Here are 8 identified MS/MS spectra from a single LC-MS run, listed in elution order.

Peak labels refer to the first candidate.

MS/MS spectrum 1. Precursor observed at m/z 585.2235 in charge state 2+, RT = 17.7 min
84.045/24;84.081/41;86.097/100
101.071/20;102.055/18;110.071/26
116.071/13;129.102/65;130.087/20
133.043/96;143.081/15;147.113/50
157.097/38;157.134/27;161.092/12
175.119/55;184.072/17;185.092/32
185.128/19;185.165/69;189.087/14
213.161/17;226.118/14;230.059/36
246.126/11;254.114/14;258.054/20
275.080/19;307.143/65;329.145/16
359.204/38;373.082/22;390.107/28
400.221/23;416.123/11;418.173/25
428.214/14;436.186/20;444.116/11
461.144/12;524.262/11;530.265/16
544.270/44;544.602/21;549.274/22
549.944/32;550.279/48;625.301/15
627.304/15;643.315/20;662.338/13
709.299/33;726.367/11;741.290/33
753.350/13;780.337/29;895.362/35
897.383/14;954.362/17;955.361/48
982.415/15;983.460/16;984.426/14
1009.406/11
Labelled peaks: y1 +K = 147.113, y2 +C[Carbamidomethyl] = 307.143, y3 +E = 436.186, y4 +I = 549.274, y5 +C[Carbamidomethyl] = 709.299, y6 +A = 780.337, y7 +D = 895.362, y8 +N = 1009.406, b2 +C[Carbamidomethyl]N = 275.080, b3 +D = 390.107, b4 +A = 461.144, y1-H2O = 129.102, y1-NH3 = 130.087, y3-H2O = 418.173, b2-NH3 = 258.054, b3-NH3 = 373.082, b4-NH3 = 444.116, a1 = 133.043, E-H2O immonium = 84.045, K-NH3 immonium = 84.081, L/I immonium = 86.097, E immonium = 102.055
Likeliest peptide: C[Carbamidomethyl]NDAC[Carbamidomethyl]IEC[Carbamidomethyl]K
Est. probability: 99%
Monoisotopic mass: 1168.4311 Da
Source protein: VSP (GL50803_0032933, A0A644F5M7)
Position in protein: 400-408
Neutral mass: 1168.432 Da
Order not shown by the fragments: none

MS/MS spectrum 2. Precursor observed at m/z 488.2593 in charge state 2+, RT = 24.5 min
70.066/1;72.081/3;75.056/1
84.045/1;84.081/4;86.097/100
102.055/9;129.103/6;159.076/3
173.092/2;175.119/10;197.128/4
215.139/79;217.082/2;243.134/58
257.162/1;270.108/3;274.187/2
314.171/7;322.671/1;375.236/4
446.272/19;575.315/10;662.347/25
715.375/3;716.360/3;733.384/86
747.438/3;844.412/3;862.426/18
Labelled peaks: y1 +R = 175.119, y2 +V = 274.187, y3 +T = 375.236, y4 +A = 446.272, y5 +E = 575.315, y6 +S = 662.347, y7 +A = 733.384, y8 +E = 862.426, b2 +LE = 243.134, b3 +A = 314.171, y2-NH3 = 257.162, y6-H2O(2+) = 322.671, y7-H2O = 715.375, y7-NH3 = 716.360, y8-H2O = 844.412, a2 = 215.139, int. AS = 159.076, int. AT = 173.092, int. SE = 217.082, V immonium = 72.081, E-H2O immonium = 84.045, L/I immonium = 86.097, E immonium = 102.055
Likeliest peptide: LEASEATVR
Est. probability: 99%
Monoisotopic mass: 974.5033 Da
Neutral mass: 974.504 Da
Order not shown by the fragments: none

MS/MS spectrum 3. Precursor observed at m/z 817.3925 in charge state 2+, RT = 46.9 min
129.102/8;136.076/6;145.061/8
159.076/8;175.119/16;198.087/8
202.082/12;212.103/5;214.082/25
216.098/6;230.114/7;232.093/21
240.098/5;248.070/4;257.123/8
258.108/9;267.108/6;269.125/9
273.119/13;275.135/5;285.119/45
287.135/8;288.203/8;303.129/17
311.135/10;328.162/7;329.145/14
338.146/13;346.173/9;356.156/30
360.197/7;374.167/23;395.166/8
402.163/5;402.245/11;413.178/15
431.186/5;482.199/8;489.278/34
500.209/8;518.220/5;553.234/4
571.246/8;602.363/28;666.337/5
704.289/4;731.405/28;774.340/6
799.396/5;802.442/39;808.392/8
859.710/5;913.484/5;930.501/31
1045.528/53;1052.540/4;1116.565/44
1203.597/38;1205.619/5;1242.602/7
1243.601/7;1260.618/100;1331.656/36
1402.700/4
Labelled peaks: y1 +R = 175.119, y2 +L = 288.203, y3 +N = 402.245, y4 +S = 489.278, y5 +L = 602.363, y6 +E = 731.405, y7 +A = 802.442, y8 +Q = 930.501, y9 +D = 1045.528, y10 +A = 1116.565, y11 +S = 1203.597, y12 +G = 1260.618, y13 +A = 1331.656, y13(2+) = 666.337, y14 +A = 1402.700, b2 +SG = 145.061, b3 +S = 232.093, b4 +A = 303.129, b5 +A = 374.167, b6 +G = 431.186, b7 +S = 518.220, b9 +AD = 704.289, y12-H2O = 1242.602, y12-NH3 = 1243.601, b3-H2O = 214.082, b4-H2O = 285.119, b5-H2O = 356.156, b6-H2O = 413.178, b7-H2O = 500.209, b8-H2O = 571.246, a4 = 275.135, a5 = 346.173, parent-H2O(2+) = 808.392, int. SA = 159.076, int. GSA-H2O = 198.087, int. SN = 202.082, int. SAA-H2O = 212.103, int. GSA = 216.098, int. SAA = 230.114, int. GSAA = 287.135, int. QAE-H2O = 311.135, int. QAE = 329.145, int. SADQ = 402.163
Likeliest peptide: SGSAAGSADQAELSNLR
Est. probability: 99%
Monoisotopic mass: 1632.7703 Da
Source protein: Uncharacterized protein (GL50803_0010167, A8B3P4)
Position in protein: 309-325
Neutral mass: 1632.770 Da
Order not shown by the fragments: S1-G2

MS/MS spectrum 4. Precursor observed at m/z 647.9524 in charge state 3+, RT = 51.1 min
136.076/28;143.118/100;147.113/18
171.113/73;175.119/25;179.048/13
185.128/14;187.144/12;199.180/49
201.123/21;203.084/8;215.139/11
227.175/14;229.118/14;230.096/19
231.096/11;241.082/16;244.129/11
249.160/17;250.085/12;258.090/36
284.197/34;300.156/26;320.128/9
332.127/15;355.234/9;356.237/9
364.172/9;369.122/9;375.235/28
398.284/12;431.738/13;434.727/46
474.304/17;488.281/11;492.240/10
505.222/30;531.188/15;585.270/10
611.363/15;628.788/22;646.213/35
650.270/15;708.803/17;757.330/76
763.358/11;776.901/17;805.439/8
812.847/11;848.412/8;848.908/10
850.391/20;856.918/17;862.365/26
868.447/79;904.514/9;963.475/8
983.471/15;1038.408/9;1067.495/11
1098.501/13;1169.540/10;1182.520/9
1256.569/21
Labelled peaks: y1 +R = 175.119, y3 +SL = 375.235, y4 +V = 474.304, y5 +H = 611.363, y7 +PC[Carbamidomethyl] = 868.447, y7(2+) = 434.727, y8 +D = 983.471, y8(2+) = 492.240, y9 +D = 1098.501, y10 +A = 1169.540, y10(2+) = 585.270, y11 +S = 1256.569, y11(2+) = 628.788, y12(2+) +C[Carbamidomethyl] = 708.803, y13(2+) +P = 757.330, b2 +GL = 171.113, b3 +E = 300.156, y14-H2O(2+) = 812.847, a2 = 143.118, int. SL = 201.123, int. PC[Carbamidomethyl]-CO = 230.096, int. PC[Carbamidomethyl] = 258.090, int. PC[Carbamidomethyl]SAD = 531.188, int. PC[Carbamidomethyl]SADD = 646.213
Likeliest peptide: GLEEPC[Carbamidomethyl]SADDPC[Carbamidomethyl]HVSLR
Est. probability: 99%
Monoisotopic mass: 1940.8357 Da
Source protein: High cysteine membrane protein (GL50803_0025238, A8BE67)
Position in protein: 214-230
Neutral mass: 1940.835 Da
Order not shown by the fragments: G1-L2, P11-C12, S15-L16

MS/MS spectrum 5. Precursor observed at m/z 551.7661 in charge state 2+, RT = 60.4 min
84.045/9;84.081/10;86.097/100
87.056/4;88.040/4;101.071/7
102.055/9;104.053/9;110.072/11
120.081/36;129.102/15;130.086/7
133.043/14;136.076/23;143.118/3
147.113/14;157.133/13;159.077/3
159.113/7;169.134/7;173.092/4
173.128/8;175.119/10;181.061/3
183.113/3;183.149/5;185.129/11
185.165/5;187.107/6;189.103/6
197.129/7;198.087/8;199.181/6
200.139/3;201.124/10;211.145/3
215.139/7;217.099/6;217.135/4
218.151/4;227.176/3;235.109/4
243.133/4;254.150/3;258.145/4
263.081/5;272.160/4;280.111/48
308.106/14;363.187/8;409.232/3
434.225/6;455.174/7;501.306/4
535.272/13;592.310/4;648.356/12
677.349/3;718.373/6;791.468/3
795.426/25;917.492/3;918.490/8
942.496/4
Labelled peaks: y1 +K = 147.113, y3 +SE = 363.187, y4 +A = 434.225, y5 +T = 535.272, y6 +L = 648.356, y7 +F = 795.426, y8 +F = 942.496, b2 +C[Carbamidomethyl]F = 308.106, b3 +F = 455.174, y1-H2O = 129.102, y1-NH3 = 130.086, y2-H2O = 258.145, a1 = 133.043, a2 = 280.111, int. AS = 159.077, int. TA = 173.092, int. LT-H2O = 197.129, int. LT = 215.139, E-H2O immonium = 84.045, K-NH3 immonium = 84.081, L/I immonium = 86.097, E immonium = 102.055, F immonium = 120.081
Likeliest peptide: C[Carbamidomethyl]FFLTASEK
Est. probability: 99%
Monoisotopic mass: 1101.5165 Da
Source protein: Uncharacterized protein (GL50803_0017332, A0A644EYR3)
Position in protein: 473-481
Neutral mass: 1101.518 Da
Order not shown by the fragments: S7-E8

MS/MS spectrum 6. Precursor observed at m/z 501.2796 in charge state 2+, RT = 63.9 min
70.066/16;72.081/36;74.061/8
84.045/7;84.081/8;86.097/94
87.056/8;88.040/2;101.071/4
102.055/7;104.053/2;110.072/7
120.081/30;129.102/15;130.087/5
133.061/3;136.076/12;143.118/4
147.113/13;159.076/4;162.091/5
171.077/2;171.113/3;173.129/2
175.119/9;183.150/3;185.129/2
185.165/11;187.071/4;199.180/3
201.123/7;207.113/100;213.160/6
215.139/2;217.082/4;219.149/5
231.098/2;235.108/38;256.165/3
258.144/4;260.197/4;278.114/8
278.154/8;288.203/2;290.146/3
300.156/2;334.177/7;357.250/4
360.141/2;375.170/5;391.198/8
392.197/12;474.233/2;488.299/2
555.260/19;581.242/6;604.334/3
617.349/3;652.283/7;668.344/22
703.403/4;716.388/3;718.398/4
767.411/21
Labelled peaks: y1 +K = 147.113, y2 +L = 260.197, y3 +P = 357.250, b2 +TD = 217.082, y1-H2O = 129.102, y1-NH3 = 130.087, a1 = 74.061, P immonium = 70.066, K-NH3 immonium = 84.081, L/I immonium = 86.097, D immonium = 88.040
Likeliest peptide: TDLLSDPLK
Est. probability: 95%
Monoisotopic mass: 1000.5441 Da
Source protein: Kinesin-like protein (GL50803_0010137, A8BDB4)
Position in protein: 568-576
Neutral mass: 1000.545 Da
Order not shown by the fragments: T1-D2, L3-D6

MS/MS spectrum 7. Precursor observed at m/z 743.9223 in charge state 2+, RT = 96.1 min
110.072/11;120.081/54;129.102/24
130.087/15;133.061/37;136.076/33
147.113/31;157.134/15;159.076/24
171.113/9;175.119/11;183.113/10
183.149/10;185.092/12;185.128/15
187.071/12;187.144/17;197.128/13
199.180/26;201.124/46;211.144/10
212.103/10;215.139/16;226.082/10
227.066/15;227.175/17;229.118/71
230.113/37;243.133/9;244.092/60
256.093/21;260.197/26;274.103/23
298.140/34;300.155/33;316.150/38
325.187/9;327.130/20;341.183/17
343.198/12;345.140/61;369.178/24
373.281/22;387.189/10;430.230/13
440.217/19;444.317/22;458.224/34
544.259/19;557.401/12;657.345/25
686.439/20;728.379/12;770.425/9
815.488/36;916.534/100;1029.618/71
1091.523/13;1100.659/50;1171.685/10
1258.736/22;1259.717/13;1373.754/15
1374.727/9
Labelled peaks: y1 +K = 147.113, y2 +L = 260.197, y3 +I = 373.281, y4 +A = 444.317, y5 +L = 557.401, y6 +E = 686.439, y7 +E = 815.488, y8 +T = 916.534, y9 +L = 1029.618, y10 +A = 1100.659, y11 +A = 1171.685, y13 +DS = 1373.754, b2 +ID = 229.118, b3 +S = 316.150, b4 +A = 387.189, b5 +A = 458.224, y1-H2O = 129.102, y1-NH3 = 130.087, b3-H2O = 298.140, b4-H2O = 369.178, b5-H2O = 440.217, a2 = 201.124, a5 = 430.230, int. AL-CO = 157.134, int. SA = 159.076, int. AL = 185.128, int. LT-CO = 187.144, int. LT-H2O = 197.128, int. IL-CO = 199.180, int. SAA-H2O = 212.103, int. LT = 215.139, int. IL = 227.175, int. SAA = 230.113, int. EL = 243.133, int. DSA-H2O = 256.093, int. DSA = 274.103, int. SAAL = 343.198, int. DSAA = 345.140
Likeliest peptide: IDSAALTEELAILK
Est. probability: 99%
Monoisotopic mass: 1485.8290 Da
Source protein: Axoneme-associated protein GASP-180 (GL50803_0013475, A0A644F9I4)
Position in protein: 7791-7804
Neutral mass: 1485.830 Da
Order not shown by the fragments: none

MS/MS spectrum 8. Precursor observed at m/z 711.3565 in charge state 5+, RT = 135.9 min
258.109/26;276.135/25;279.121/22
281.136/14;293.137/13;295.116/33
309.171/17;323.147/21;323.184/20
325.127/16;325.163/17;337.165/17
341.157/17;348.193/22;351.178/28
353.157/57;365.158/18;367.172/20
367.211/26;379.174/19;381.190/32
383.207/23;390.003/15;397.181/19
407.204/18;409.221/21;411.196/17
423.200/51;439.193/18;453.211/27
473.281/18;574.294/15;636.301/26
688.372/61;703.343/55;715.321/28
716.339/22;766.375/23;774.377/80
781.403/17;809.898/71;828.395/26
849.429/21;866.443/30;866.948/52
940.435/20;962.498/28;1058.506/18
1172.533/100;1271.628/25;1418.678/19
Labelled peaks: y6 = 715.321, y7 +L = 828.395, y10 +DTQ = 1172.533, y11 +V = 1271.628, y11(2+) = 636.301, y12 +F = 1418.678, y13(2+) +L = 766.375, y14(2+) +S = 809.898, y15(2+) +I = 866.443, b2 +FQ = 276.135, b6 = 574.294, b7 +E = 703.343, b8 +A = 774.377, int. SLF = 348.193, y15(2+) iso1 = 866.948
Likeliest peptide: FQGAAVEALQESAENYIISLFVDTQLC[Carbamidomethyl]AEHAK
Est. probability: 90%
Monoisotopic mass: 3551.7242 Da
Source protein: Histone H3 (GL50803_00135231, E2RU29)
Position in protein: 88-119
Neutral mass: 3551.746 Da
Order not shown by the fragments: F1-Q2, G3-V6, L9-I17, D23-Q25, C27-K32

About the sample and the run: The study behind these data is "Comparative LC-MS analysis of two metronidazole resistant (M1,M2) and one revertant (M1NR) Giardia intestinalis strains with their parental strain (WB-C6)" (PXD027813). Species: Giardia lamblia ATCC 50803. Sample details: material: trophozoite cells; medium: TYI-S-33; strain: WB-C6; genotype: parental, metronidazole sensitive. Digest: trypsin. Spectra from Q Exactive Plus, fragmentation method HCD.